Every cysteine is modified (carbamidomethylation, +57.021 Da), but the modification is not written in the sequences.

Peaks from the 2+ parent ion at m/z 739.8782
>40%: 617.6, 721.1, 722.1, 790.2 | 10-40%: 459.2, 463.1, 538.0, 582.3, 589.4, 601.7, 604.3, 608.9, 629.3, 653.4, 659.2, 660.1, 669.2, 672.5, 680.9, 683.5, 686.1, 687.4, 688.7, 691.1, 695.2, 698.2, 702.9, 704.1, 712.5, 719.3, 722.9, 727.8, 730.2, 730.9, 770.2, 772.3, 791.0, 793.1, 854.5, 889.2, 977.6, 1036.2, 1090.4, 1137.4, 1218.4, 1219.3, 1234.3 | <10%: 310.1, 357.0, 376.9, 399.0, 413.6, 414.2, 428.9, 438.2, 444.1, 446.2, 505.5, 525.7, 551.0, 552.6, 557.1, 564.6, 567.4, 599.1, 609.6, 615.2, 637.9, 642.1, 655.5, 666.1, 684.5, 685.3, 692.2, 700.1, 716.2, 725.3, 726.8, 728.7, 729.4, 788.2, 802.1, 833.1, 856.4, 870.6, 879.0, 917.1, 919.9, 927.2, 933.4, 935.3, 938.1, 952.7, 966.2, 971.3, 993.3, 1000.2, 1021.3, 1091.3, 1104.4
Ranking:
  IFGANSVVSVQDDK (99%)
PTMs: none
Mass error: +0.4 ppm
Matched intensity: 18%
Cleavages seen: 7 of 13
What each peak is: 376.9 (y3+), 604.3 (y5+), 691.1 (y6+), 692.2 (y6+ iso1), 770.2 (b8-H2O+), 788.2 (b8+), 790.2 (y7+), 791.0 (y7+ iso1), 889.2 (y8+), 1090.4 (y10+), 1091.3 (y10+ iso1), 1218.4 (y12+), 1219.3 (y12+ iso1)

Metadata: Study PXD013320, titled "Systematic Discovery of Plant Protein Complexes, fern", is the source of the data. The specimen is from Ceratopteris richardii. The digest was prepared with trypsin. Measured on Orbitrap Fusion. Fragment masses are of low resolution, good to about 0.5 m/z.